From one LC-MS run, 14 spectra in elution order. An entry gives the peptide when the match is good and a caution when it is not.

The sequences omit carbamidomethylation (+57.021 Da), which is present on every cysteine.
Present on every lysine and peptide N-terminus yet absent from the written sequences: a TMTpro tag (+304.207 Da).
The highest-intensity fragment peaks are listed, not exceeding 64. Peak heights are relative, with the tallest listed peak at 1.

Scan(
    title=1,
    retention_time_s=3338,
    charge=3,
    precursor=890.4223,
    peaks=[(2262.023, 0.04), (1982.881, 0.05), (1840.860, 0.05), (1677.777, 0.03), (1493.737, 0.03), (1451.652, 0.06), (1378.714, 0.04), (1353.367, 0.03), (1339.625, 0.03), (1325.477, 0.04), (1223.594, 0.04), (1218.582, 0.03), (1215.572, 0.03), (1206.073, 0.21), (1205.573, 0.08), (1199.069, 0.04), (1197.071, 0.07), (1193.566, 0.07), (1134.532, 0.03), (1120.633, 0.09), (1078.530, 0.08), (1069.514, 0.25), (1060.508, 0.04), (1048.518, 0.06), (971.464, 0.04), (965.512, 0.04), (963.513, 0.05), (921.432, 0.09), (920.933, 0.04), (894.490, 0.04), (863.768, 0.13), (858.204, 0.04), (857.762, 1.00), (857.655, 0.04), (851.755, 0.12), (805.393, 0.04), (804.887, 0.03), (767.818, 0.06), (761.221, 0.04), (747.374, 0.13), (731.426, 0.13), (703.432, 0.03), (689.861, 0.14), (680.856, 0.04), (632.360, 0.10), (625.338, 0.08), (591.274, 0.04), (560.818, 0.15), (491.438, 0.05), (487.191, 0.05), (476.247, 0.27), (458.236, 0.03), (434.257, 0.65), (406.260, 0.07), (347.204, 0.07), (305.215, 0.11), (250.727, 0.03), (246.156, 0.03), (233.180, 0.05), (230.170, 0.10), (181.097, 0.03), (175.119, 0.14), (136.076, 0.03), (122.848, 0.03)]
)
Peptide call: EPTVYS(ph)DDEEPKDETAR - near certain
Assigned peaks: imm Y (136.076) | y1 (175.119) | y2 (246.156) | whole tag (305.215) | y3 (347.204) | a1 (406.260) | b1 (434.257) | y4-H2O (458.236) | y4 (476.247) | y7^2+ (560.818) | y5 (591.274) | y8^2+ (625.338) | b3 (632.360) | y9-H2O^2+ (680.856) | y9^2+ (689.861) | a4 (703.432) | b4 (731.426) | y10^2+ (747.374) | y11^2+ (804.887) | y11^2+ 13C (805.393) | parent-H3PO4^3+ (857.762) | b5 (894.490) | y13-H3PO4^2+ (920.933) | y13-H3PO4^2+ 13C (921.432) | b6-H3PO4 (963.513) | b13-H3PO4^2+ (1048.518) | y16-H3PO4^2+ (1069.514) | b7-H3PO4 (1078.530) | y7 (1120.633) | b8-H3PO4 (1193.566) | y9 (1378.714) | b10-H3PO4 (1451.652) | y10 (1493.737) | y12-H3PO4 (1677.777) | y13-H3PO4 (1840.860)

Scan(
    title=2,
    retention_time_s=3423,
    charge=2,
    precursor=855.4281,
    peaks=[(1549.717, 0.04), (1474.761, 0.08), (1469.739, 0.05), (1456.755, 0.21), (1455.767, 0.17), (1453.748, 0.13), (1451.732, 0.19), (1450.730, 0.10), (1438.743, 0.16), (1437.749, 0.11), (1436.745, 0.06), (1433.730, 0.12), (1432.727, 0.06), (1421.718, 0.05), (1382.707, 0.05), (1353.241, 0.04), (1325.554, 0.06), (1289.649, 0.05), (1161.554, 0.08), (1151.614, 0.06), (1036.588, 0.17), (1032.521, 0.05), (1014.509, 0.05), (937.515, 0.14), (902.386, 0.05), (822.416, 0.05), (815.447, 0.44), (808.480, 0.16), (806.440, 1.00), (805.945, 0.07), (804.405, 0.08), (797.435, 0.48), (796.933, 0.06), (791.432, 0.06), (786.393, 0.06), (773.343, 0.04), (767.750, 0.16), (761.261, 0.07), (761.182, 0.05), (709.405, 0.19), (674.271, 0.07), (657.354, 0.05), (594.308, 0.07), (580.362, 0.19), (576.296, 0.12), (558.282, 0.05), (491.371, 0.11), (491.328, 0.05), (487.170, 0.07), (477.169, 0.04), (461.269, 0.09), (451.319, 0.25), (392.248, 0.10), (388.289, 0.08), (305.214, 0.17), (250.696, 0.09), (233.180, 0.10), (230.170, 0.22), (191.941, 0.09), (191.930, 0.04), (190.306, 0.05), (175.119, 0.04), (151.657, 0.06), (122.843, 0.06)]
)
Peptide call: SS(ph)DVEVEEK - near certain
Assigned peaks: whole tag (305.214) | b1 (392.248) | y1 (451.319) | b2-H3PO4 (461.269) | b3-H3PO4 (576.296) | y2 (580.362) | b3 (674.271) | y3 (709.405) | b4 (773.343) | b5-H3PO4 (804.405) | parent-H3PO4^2+ (806.440) | y4 (808.480) | b5 (902.386) | y5 (937.515) | b7-H3PO4 (1032.521) | y6 (1036.588) | y7 (1151.614) | b8-H3PO4 (1161.554)

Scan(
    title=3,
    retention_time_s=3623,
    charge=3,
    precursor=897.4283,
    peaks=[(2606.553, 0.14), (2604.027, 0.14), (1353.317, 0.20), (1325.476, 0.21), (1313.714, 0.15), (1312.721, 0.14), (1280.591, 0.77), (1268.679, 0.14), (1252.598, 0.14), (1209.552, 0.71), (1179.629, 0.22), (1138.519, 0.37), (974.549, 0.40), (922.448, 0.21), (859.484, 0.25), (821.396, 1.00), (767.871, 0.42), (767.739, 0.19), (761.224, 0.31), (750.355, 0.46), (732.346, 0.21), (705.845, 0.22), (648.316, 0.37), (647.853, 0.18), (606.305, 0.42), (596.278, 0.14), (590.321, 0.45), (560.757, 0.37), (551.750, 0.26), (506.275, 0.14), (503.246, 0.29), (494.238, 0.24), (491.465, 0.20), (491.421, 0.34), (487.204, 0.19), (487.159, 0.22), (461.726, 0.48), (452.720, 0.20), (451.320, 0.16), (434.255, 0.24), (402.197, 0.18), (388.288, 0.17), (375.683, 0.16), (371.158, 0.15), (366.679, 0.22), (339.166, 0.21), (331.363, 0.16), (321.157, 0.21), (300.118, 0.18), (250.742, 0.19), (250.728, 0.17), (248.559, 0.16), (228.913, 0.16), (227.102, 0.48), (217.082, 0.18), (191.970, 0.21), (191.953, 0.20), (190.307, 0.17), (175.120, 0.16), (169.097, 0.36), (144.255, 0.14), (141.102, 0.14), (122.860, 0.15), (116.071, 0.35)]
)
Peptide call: EGDGSATTDAAPATS(ph)PKAEEP - very likely; or EGDGSATTDAAPAT(ph)SPKAEEP - long shot
Too few site-determining ions to place the modification firmly.
Assigned peaks (best match): y1 (116.071) | internal-AP-CO (141.102) | internal-AP (169.097) | internal-TD (217.082) | y2-H2O (227.102) | b1 (434.255) | b3 (606.305) | y9-H2O^2+ (648.316) | y10^2+ (705.845) | b5-H2O (732.346) | b5 (750.355) | y12-H2O^2+ (767.871) | b6 (821.396) | y5-H2O (859.484) | b7 (922.448) | y6 (974.549) | b9 (1138.519) | b10 (1209.552) | a11 (1252.598) | b11 (1280.591)

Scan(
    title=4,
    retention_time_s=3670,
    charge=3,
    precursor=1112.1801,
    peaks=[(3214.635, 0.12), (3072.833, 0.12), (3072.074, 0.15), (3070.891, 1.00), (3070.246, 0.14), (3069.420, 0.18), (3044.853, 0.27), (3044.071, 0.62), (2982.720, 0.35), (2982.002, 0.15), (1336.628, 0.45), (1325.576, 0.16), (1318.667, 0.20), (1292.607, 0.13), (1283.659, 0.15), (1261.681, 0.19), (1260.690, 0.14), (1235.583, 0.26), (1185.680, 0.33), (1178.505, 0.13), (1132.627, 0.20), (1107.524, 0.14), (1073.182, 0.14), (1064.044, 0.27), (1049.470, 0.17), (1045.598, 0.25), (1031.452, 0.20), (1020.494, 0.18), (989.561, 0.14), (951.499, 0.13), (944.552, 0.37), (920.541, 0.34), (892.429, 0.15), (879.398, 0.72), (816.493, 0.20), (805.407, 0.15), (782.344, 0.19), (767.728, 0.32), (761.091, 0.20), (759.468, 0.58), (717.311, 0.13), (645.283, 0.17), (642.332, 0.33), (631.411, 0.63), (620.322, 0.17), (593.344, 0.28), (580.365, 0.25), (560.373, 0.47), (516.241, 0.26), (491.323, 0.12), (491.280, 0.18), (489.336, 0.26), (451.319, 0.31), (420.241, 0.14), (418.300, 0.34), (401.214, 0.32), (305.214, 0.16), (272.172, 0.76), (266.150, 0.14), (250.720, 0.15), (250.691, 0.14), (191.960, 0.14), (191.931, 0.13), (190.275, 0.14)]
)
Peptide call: LAAAQGQTSQGPTQDGGALETS(ph)PHEDEPR as its M+2 isotope - very likely; or LAAAQGQTSQGPTQDGGALET(ph)SPHEDEPR as its M+2 isotope - long shot
Too few site-determining ions to place the modification firmly.
Assigned peaks (best match): y2 (272.172) | whole tag (305.214) | y3 (401.214) | b1 (418.300) | b2 (489.336) | y4 (516.241) | b3 (560.373) | b4 (631.411) | y5 (645.283) | b5 (759.468) | y6 (782.344) | b6 (816.493) | y7 (879.398) | b7 (944.552) | b8 (1045.598) | y9-H3PO4 (1049.470) | b9 (1132.627) | y10-H3PO4 (1178.505) | b10 (1260.690)

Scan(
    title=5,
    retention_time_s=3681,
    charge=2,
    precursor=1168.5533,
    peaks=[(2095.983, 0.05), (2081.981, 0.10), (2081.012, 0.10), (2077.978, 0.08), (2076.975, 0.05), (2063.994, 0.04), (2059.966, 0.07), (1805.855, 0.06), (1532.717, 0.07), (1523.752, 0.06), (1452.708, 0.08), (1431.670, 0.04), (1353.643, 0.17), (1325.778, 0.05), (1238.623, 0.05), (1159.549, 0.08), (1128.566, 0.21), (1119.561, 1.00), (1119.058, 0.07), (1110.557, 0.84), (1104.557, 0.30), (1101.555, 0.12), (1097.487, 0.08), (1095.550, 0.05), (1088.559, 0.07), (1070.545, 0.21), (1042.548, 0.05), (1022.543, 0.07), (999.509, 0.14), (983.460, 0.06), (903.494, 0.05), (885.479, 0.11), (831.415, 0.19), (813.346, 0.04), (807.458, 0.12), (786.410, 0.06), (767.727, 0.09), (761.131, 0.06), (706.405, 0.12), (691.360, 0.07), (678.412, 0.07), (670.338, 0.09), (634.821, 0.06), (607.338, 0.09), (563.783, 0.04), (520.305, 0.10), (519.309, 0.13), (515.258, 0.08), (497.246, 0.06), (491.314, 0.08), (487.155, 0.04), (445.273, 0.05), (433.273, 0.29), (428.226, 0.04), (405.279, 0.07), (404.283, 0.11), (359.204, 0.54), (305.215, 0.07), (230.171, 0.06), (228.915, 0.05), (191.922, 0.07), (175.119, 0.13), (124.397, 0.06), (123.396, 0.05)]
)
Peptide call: QSSVTSQ(deam)SQDVASLS(ph)SPSR - toss-up; or QSSVTSQSQ(deam)DVASLS(ph)SPSR - toss-up
Assigned peaks (best match): y1 (175.119) | whole tag (305.215) | y3 (359.204) | a1 (405.279) | y4-H2O (428.226) | b1 (433.273) | y5-H3PO4 (515.258) | b2 (520.305) | b3 (607.338) | a4 (678.412) | b4 (706.405) | y8-H3PO4 (786.410) | b5 (807.458) | y7 (813.346) | y9-H3PO4 (885.479) | y9 (983.460) | b8 (1110.557) | parent-H3PO4^2+ (1119.561) | y11-H3PO4 (1128.566) | parent-H2O^2+ (1159.549) | b9 (1238.623) | b10 (1353.643) | y14-H3PO4 (1431.670) | b11 (1452.708) | b12 (1523.752) | y15-H3PO4 (1532.717) | y18-H3PO4 (1805.855) | b18-H3PO4 (2063.994)

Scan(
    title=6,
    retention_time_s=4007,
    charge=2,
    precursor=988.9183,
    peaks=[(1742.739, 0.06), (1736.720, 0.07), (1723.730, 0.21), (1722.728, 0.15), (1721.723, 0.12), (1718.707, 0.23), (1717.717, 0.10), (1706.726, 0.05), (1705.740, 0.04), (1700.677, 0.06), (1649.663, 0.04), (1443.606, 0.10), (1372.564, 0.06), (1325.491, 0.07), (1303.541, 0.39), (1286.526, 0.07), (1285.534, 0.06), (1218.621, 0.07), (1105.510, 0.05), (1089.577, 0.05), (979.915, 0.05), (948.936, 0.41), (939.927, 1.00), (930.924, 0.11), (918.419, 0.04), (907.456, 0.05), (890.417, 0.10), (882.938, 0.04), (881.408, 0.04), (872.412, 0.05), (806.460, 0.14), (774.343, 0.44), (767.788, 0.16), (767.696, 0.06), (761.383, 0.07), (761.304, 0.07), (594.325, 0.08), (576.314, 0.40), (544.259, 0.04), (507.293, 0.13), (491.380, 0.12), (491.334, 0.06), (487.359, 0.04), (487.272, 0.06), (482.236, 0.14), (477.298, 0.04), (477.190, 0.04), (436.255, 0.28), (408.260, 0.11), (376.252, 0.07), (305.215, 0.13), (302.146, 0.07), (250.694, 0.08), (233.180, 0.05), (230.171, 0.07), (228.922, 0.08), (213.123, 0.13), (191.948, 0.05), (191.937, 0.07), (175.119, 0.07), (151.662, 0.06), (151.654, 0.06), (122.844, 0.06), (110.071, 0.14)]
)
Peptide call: MAS(ph)PTDTDYEYGSR - very likely
Assigned peaks: y1 (175.119) | y3-NH3 (302.146) | whole tag (305.215) | a1 (408.260) | b1 (436.255) | y4 (482.236) | b2 (507.293) | b3-H3PO4 (576.314) | y6 (774.343) | parent-H3PO4^2+ (939.927) | parent-H2O^2+ (979.915) | b8-H3PO4 (1105.510) | y11-H2O (1285.534) | y11-NH3 (1286.526) | y11 (1303.541) | y12-H3PO4 (1372.564) | y13-H3PO4 (1443.606)

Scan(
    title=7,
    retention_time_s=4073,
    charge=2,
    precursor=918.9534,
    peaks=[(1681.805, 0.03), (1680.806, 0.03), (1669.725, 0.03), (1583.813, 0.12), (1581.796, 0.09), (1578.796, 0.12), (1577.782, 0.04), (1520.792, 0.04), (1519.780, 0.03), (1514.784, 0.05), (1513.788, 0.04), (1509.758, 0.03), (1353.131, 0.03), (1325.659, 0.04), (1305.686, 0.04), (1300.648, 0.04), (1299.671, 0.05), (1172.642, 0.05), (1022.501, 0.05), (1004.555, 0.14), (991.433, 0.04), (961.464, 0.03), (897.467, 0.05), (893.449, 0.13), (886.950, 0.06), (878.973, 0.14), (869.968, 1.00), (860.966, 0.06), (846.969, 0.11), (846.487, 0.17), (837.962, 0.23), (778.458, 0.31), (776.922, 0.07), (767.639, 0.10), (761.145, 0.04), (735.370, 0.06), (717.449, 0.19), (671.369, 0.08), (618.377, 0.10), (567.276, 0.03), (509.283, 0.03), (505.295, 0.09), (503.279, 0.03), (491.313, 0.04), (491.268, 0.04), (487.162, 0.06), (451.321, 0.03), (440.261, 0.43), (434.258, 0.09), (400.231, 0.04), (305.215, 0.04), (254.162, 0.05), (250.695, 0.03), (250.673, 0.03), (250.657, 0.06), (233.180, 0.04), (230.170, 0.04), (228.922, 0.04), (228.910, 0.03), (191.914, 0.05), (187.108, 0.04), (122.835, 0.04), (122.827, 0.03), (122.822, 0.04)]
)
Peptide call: EALVEPASES(ph)PRPA - very likely
Assigned peaks: y2 (187.108) | internal-PR (254.162) | whole tag (305.215) | b1 (434.258) | y4 (440.261) | b2 (505.295) | y5-H3PO4 (509.283) | b3 (618.377) | b4 (717.449) | b12-H3PO4^2+ (776.922) | b5 (846.487) | parent-H3PO4^2+ (869.968) | y9-H3PO4 (893.449) | y9 (991.433) | y10-H3PO4 (1022.501) | b10-H3PO4 (1299.671) | y13-H3PO4 (1305.686)

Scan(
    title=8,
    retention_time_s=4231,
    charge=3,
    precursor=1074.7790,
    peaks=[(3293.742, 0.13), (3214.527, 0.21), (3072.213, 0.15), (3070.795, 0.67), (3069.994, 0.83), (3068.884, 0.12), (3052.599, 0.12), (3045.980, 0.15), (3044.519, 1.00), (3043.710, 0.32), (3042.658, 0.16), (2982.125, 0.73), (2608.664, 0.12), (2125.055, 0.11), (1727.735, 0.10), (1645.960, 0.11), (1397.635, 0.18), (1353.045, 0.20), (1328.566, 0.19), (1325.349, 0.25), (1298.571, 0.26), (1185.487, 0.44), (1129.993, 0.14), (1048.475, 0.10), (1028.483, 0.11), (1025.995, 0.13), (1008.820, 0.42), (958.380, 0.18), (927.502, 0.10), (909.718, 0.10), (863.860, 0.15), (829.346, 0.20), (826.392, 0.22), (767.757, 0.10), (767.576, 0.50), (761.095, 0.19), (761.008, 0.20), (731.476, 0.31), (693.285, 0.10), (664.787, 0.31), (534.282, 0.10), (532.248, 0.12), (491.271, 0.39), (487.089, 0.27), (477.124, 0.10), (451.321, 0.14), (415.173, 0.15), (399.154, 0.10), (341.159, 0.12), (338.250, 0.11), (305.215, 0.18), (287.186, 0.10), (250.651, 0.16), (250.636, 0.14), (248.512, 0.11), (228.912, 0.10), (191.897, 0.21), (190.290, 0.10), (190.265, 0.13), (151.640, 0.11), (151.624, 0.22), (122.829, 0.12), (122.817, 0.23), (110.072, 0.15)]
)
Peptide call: NDYEEDDLVVS(ph)DDPSSVEHCENNR as its M+1 isotope - very likely
Assigned peaks: imm H (110.072) | whole tag (305.215) | y6^2+ (415.173) | y4 (532.248) | b2 (534.282) | y11^2+ (664.787) | b4 (826.392) | y15-H3PO4^2+ (863.860) | y7 (958.380) | b7 (1185.487) | b8 (1298.571) | y11 (1328.566) | y23-H3PO4^2+ (1353.045) | b9 (1397.635)

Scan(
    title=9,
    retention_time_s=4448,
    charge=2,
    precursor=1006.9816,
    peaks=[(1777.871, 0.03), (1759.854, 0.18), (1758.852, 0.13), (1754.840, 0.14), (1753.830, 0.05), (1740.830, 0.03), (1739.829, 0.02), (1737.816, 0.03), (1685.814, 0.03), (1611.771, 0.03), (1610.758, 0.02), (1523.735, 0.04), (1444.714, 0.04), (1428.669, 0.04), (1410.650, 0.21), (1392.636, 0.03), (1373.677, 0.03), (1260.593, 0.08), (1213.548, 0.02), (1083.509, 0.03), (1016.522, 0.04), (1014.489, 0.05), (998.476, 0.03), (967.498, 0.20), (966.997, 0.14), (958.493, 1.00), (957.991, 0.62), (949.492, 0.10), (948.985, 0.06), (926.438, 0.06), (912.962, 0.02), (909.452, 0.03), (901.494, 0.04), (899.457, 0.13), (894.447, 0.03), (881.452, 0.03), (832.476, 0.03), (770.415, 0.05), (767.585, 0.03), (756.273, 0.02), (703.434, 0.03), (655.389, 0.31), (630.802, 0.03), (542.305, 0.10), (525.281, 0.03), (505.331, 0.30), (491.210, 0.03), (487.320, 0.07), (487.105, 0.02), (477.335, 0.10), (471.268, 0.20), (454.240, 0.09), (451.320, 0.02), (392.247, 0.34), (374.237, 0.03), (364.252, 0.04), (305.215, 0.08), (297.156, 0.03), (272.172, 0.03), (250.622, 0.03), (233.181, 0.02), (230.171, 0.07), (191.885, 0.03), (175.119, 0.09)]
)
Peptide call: SLPTES(ph)DEDIAPAQR - near certain
Assigned peaks: y1 (175.119) | internal-PAQ (297.156) | whole tag (305.215) | a1 (364.252) | b1 (392.247) | y4-NH3 (454.240) | y4 (471.268) | a2 (477.335) | b2-H2O (487.320) | b2 (505.331) | y5-NH3 (525.281) | y5 (542.305) | y6 (655.389) | b4 (703.434) | y7 (770.415) | b5 (832.476) | y8-H2O (881.452) | y8 (899.457) | b6-H3PO4 (901.494) | parent-H3PO4^2+ (957.991) | parent-H3PO4^2+ 13C (958.493) | parent-NH3^2+ (998.476) | y9 (1014.489) | b7-H3PO4 (1016.522) | y10-H3PO4 (1083.509) | b9-H3PO4 (1260.593) | b10-H3PO4 (1373.677) | y13-H3PO4 (1410.650) | b11-H3PO4 (1444.714) | y14-H3PO4 (1523.735)

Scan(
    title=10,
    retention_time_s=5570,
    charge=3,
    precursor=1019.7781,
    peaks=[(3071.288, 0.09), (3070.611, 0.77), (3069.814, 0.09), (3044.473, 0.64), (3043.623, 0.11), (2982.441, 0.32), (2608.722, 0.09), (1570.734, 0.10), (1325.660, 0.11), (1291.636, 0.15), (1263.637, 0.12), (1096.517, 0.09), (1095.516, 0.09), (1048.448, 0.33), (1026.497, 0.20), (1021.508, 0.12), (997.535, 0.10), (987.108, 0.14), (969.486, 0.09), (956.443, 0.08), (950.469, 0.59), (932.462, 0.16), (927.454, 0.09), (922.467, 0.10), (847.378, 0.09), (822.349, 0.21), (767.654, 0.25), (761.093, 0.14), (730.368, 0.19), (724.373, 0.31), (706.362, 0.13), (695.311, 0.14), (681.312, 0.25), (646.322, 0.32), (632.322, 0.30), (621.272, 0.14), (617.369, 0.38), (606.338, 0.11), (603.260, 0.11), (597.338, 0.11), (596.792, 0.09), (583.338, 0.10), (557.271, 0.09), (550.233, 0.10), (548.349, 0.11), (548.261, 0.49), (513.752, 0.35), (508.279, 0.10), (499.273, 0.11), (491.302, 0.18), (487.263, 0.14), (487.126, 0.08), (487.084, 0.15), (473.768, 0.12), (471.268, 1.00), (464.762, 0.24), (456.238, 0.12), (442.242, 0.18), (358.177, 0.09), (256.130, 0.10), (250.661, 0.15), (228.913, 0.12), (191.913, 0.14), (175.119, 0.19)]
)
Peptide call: SRS(ph)PVDS(ph)PVPASM(ox)FAPEPSS(ph)PGAAR - very likely; or SRS(ph)PVDS(ph)PVPASM(ox)FAPEPS(ph)SPGAAR - long shot
Too few site-determining ions to place the modification firmly.
Assigned peaks (best match): y1 (175.119) | internal-PAS (256.130) | b3^2+ (358.177) | b5^2+ (456.238) | b6-H3PO4^2+ (464.762) | y5 (471.268) | b6^2+ (513.752) | b7-H3PO4^2+ (548.261) | b2 (548.349) | internal-PASM(ox)F (550.233) | b8-H3PO4^2+ (596.792) | b3-H3PO4 (617.369) | internal-PASM(ox)FA (621.272) | b9-H3PO4^2+ (646.322) | b9^2+ (695.311) | y8-H3PO4 (724.373) | b11-H3PO4^2+ (730.368) | y8 (822.349) | y10-H3PO4 (950.469) | y11-H3PO4 (1021.508) | b6 (1026.497) | y10 (1048.448) | b7-H3PO4 (1095.516) | b7-H3PO4 13C (1096.517) | b9-H3PO4 (1291.636) | y16-H3PO4 (1570.734)

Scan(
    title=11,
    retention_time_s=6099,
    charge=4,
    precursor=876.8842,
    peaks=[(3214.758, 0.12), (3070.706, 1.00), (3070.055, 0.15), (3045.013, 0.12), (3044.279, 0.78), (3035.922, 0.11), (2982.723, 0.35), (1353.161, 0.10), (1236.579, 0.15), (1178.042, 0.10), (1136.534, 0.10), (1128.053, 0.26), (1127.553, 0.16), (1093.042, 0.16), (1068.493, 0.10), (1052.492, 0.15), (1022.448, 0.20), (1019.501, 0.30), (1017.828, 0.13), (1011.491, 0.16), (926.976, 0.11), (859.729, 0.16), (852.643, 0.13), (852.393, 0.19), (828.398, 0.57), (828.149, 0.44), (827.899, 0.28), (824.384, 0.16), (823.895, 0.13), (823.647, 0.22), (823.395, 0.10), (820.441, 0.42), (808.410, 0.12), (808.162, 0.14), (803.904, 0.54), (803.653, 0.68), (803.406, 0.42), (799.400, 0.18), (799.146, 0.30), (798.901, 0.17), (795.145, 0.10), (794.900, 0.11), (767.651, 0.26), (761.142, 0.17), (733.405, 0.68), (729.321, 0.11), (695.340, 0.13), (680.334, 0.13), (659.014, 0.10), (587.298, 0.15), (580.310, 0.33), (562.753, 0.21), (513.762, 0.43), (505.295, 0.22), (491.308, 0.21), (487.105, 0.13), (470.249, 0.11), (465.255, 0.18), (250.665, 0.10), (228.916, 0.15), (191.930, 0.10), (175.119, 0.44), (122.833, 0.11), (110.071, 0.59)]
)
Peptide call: AEIDSHS(ph)FGEKNS(ph)TLS(ph)EEDYIER - very likely
Assigned peaks: imm H (110.071) | y1 (175.119) | b6-H2O^2+ (470.249) | b2 (505.295) | b7-H3PO4^2+ (513.762) | b7^2+ (562.753) | y4 (580.310) | b8-H3PO4^2+ (587.298) | b10-H3PO4^2+ (680.334) | y5 (695.340) | b10^2+ (729.321) | b4 (733.405) | b5 (820.441) | y6 (824.384) | parent-H3PO4^4+ (852.393) | parent-H3PO4^4+ 13C (852.643) | y8-H3PO4 (1022.448) | y15-H3PO4^2+ (1068.493) | y10-H3PO4 (1236.579)

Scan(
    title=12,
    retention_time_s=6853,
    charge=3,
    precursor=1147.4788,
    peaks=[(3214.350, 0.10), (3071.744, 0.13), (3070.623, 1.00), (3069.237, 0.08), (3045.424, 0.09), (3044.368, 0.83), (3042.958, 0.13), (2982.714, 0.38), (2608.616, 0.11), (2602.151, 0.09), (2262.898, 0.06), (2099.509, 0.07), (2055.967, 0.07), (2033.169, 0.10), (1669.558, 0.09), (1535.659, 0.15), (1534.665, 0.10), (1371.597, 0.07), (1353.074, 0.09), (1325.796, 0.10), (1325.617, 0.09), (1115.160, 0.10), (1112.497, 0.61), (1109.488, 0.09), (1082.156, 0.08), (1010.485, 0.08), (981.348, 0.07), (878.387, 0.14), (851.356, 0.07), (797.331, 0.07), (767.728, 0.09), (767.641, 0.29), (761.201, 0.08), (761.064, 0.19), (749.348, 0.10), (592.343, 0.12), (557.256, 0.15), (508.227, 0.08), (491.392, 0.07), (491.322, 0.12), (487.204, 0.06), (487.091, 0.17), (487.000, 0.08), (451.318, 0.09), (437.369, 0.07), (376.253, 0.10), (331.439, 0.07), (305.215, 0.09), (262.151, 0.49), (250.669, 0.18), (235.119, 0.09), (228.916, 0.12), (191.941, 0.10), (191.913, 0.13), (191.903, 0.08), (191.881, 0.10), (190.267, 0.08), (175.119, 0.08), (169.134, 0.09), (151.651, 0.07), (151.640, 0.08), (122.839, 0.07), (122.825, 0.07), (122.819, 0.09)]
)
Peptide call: AS(ph)FSS(ph)FDTTDEGPVYCVPHEEATADSR as its M+1 isotope - long shot; or AS(ph)FS(ph)SFDTTDEGPVYCVPHEEATADSR as its M+1 isotope - long shot; or ASFS(ph)S(ph)FDTTDEGPVYCVPHEEATADSR as its M+1 isotope - long shot; or AS(ph)FSSFDT(ph)TDEGPVYCVPHEEATADSR as its M+1 isotope - long shot
Too few site-determining ions to place the modification firmly.
Assigned peaks (best match): y1 (175.119) | y2 (262.151) | whole tag (305.215) | b1 (376.253) | y9^2+ (508.227) | b3-H3PO4 (592.343) | y7 (749.348) | y8 (878.387) | y10 (1112.497) | y12 (1371.597) | y13 (1534.665) | y13 13C (1535.659)

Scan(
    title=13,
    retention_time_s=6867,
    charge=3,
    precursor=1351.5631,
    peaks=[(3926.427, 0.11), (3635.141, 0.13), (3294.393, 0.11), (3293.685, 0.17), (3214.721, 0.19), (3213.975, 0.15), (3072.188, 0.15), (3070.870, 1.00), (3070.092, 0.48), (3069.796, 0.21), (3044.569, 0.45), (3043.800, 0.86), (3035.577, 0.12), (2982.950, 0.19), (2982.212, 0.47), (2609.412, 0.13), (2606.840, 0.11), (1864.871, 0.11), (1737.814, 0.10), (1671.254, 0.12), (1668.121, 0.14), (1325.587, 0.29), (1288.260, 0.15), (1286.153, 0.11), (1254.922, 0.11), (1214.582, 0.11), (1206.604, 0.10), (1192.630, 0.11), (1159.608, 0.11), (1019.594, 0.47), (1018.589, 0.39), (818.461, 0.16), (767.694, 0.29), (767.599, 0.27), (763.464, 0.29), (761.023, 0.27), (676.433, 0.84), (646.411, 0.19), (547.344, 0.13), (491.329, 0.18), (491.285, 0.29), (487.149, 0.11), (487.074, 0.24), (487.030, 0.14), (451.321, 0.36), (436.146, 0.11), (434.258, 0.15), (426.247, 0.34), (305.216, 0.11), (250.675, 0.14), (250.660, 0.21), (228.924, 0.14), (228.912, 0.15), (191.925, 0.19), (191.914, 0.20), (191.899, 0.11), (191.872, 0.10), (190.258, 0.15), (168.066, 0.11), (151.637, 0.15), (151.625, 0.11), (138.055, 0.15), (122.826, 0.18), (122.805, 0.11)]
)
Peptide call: ELVGDT(ph)GS(ph)QEGDNEQPS(ph)GSETEEDPSASPQK - long shot; or ELVGDT(ph)GS(ph)QEGDNEQPSGS(ph)ETEEDPSASPQK - long shot; or ELVGDT(ph)GS(ph)QEGDNEQPSGSET(ph)EEDPSASPQK - long shot; or ELVGDT(ph)GSQEGDNEQPS(ph)GS(ph)ETEEDPSASPQK - long shot
Too few site-determining ions to place the modification firmly.
Assigned peaks (best match): whole tag (305.216) | b1 (434.258) | y1 (451.321) | b2 (547.344) | b3 (646.411) | y3 (676.433) | y4 (763.464) | b5 (818.461) | y7 (1018.589) | y7 13C (1019.594)

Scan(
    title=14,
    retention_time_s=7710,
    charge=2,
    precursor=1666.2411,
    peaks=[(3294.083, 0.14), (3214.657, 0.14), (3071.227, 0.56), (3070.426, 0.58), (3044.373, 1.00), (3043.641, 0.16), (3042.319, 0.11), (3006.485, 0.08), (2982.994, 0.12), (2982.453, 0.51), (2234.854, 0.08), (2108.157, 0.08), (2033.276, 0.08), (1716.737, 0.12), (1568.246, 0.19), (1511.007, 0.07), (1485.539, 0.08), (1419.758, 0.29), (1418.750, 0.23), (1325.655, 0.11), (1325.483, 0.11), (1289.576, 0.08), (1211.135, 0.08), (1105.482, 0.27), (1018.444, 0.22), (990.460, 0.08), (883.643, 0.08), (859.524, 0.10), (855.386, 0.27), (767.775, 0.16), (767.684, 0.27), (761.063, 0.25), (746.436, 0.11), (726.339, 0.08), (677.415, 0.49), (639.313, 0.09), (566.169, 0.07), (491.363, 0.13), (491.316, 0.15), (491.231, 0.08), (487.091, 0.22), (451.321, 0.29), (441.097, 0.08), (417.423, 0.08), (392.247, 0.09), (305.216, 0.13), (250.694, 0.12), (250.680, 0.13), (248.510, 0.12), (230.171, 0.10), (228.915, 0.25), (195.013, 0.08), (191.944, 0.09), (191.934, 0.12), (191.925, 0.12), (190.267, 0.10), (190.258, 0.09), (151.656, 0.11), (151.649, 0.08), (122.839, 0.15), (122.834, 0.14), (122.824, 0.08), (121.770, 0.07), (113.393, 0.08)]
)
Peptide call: SSCSEYSPSIES(ph)DPEGFEIS(ph)PEK as its M+2 isotope - very likely; or SSCSEYSPS(ph)IESDPEGFEIS(ph)PEK as its M+2 isotope - long shot
Too few site-determining ions to place the modification firmly.
Assigned peaks (best match): whole tag (305.216) | b1 (392.247) | y1 (451.321) | b3 (639.313) | y3 (677.415) | b4 (726.339) | y4-H3PO4 (746.436) | b5 (855.386) | y5-H3PO4 (859.524) | a6 (990.460) | b6 (1018.444) | b7 (1105.482) | b9 (1289.576) | y10-H3PO4 (1418.750) | y10-H3PO4 13C (1419.758)

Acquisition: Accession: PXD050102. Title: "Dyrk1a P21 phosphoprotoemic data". The specimen is from Mus musculus. The proteins underwent trypsin digestion. Instrument = Orbitrap Fusion; fragmentation = HCD.